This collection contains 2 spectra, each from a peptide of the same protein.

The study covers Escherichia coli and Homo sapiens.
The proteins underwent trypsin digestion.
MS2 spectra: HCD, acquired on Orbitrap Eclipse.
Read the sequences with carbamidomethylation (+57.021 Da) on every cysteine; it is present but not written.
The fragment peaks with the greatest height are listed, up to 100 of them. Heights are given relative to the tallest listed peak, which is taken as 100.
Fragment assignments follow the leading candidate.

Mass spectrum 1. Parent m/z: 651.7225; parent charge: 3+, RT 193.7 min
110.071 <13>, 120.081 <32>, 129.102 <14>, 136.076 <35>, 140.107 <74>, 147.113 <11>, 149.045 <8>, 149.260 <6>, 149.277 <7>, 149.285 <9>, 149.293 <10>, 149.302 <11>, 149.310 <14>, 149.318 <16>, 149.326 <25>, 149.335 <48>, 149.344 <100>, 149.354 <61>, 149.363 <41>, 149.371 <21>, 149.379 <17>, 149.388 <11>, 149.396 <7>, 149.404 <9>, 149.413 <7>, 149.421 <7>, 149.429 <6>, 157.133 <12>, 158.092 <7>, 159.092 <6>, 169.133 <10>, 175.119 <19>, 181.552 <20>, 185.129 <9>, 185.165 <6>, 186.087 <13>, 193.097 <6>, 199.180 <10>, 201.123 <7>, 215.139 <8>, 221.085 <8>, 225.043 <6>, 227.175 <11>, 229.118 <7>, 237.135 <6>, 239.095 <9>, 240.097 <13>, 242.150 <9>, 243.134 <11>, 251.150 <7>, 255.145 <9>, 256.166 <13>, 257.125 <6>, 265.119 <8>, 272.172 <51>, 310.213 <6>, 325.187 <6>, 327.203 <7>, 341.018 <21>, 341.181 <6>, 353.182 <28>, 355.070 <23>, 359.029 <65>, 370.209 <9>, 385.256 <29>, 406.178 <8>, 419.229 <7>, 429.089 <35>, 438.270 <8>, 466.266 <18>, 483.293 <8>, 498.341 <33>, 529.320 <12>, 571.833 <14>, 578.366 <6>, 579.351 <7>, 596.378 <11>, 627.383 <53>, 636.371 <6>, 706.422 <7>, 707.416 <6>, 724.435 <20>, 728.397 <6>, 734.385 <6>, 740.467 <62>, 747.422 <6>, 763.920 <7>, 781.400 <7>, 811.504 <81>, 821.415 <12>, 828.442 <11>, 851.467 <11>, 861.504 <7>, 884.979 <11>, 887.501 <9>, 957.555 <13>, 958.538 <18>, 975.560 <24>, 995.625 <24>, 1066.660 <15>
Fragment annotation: Imm-Y at 136.076, y1-NH3 at 158.092, y1 at 175.119, b2-NH3 at 240.097, IGA internal at 242.150, y2-NH3 at 255.145, b2 at 257.125, y2 at 272.172, AK(prop)A internal at 327.203, b3-NH3 at 353.182, b3 at 370.209, y3 at 385.256, YAK(prop) internal at 419.229, b4-NH3 at 466.266, b4 at 483.293, y4 at 498.341, b10(2+) at 571.833, b5-H2O at 578.366, b5-NH3 at 579.351, b5 at 596.378, y5 at 627.383, b6-NH3 at 636.371, b7-H2O at 706.422, b7-NH3 at 707.416, b7 at 724.435, y6 at 740.467, y7 at 811.504, b8 at 887.501, b9 at 958.538, y8 at 995.625, y9 at 1066.660
Match: QQLLIGAYAK(prop)ALEIIPR - 90%

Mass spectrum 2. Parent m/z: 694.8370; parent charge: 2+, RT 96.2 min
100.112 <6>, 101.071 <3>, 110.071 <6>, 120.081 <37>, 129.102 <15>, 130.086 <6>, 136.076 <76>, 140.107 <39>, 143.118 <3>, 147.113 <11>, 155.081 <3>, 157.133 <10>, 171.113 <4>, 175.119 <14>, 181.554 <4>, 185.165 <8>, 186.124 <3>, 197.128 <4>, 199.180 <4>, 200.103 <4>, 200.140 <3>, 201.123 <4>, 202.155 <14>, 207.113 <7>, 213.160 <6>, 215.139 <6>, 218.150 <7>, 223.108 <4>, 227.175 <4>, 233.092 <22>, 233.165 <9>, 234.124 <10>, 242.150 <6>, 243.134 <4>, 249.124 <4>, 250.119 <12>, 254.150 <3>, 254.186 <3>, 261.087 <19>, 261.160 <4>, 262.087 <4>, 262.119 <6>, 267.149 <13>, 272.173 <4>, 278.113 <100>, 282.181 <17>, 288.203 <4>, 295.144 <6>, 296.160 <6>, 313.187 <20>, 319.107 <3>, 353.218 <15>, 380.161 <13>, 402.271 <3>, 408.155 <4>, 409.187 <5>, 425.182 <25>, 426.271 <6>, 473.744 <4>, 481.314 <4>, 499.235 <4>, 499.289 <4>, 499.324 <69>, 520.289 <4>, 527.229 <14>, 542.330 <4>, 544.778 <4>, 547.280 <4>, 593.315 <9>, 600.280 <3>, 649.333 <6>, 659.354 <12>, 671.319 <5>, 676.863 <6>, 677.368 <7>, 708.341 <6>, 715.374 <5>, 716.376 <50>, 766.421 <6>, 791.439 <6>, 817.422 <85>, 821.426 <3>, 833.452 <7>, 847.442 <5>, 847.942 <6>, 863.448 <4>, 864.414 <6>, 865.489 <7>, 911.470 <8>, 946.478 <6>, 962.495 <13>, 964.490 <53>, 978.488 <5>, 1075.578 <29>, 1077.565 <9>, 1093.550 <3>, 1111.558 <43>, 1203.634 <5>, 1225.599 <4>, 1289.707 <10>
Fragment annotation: Imm-F at 120.081, y1-H2O at 129.102, y1-NH3 at 130.086, Imm-Y at 136.076, y1 at 147.113, y2-H2O at 200.140, y2-NH3 at 201.123, y2 at 218.150, NF-CO internal at 234.124, FT internal at 249.124, a2 at 250.119, PK(prop)-CO internal at 254.186, b2-NH3 at 261.087, NF internal at 262.119, FF-CO internal at 267.149, b2 at 278.113, PK(prop) internal at 282.181, FF internal at 295.144, TGC internal at 319.107, PK(prop)A internal at 353.218, y3 at 402.271, b3-NH3 at 408.155, NFF internal at 409.187, b3 at 425.182, y8-H2O(2+) at 473.744, y4-H2O at 481.314, GCPK(prop) internal at 499.235, y4 at 499.324, y9-H2O(2+) at 547.280, y5 at 659.354, y6 at 716.376, y7 at 817.422, y8-H2O at 946.478, y8 at 964.490, y9-H2O at 1093.550, y9 at 1111.558, y10 at 1225.599
Match: YNFFTGCPK(prop)AK - 90%

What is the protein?
T-complex protein 1 subunit eta (CCT7, Q99832, Homo sapiens).

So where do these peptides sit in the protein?
YNFFTGCPKAK (358-368), QQLLIGAYAKALEIIPR (431-447).

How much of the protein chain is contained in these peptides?
Together they cover 28 out of 543 residues (5%).